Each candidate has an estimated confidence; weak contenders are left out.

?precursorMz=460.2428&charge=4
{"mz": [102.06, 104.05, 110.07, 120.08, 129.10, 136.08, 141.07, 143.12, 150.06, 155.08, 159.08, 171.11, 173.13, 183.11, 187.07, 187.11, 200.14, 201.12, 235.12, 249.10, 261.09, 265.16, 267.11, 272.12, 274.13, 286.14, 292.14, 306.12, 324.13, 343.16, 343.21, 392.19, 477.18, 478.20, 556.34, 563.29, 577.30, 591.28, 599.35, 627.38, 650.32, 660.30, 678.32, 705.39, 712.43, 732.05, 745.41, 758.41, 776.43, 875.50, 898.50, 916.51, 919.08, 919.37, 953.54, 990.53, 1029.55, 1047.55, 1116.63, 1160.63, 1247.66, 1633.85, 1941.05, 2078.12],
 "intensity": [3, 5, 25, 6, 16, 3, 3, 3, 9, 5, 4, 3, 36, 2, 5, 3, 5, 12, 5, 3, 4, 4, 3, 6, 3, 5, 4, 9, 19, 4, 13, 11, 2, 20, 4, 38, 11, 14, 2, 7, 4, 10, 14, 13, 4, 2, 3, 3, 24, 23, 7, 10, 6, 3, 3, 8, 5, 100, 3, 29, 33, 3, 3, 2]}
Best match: GEHPGLSIGDVAKKLGEM (near certain, 99%)
Molecular formula: C79H132N22O26S
Precursor error: +0.9 ppm
Explained intensity: 80%
Bond coverage: 12 of 17
Protein: High mobility group protein B1 (Hmgb1, P63158)
Position in protein: 115-132
Species: Mus musculus
Explained peaks: immonium E at 102.06, immonium M at 104.05, immonium H at 110.07, internal GL-CO at 143.12, y1 at 150.06, internal PG at 155.08, a2 at 159.08, internal GL at 171.11, internal LS-CO at 173.13, internal LS-H2O at 183.11, b2 at 187.07, internal AK at 200.14, internal LS at 201.12, internal HP at 235.12, internal EH-H2O at 249.10, y2-H2O at 261.09, internal EH at 267.11, internal GDV at 272.12, internal IGD at 286.14, internal HPG at 292.14, b3-H2O at 306.12, b3 at 324.13, internal GDVA at 343.16, b5 at 478.20, a6 at 563.29, y5 at 577.30, b6 at 591.28, a7 at 650.32, b7-H2O at 660.30, b7 at 678.32, y6 at 705.39, y7-H2O at 758.41, y7 at 776.43, y8 at 875.50, y9 at 990.53, y10 at 1047.55, y11 at 1160.63, y12 at 1247.66

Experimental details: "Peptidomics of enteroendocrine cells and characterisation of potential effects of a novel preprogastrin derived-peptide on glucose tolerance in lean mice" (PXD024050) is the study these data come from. The sample was prepared from Mus musculus. No protease step here; the peptides were measured undigested. Acquisition was done on Q Exactive.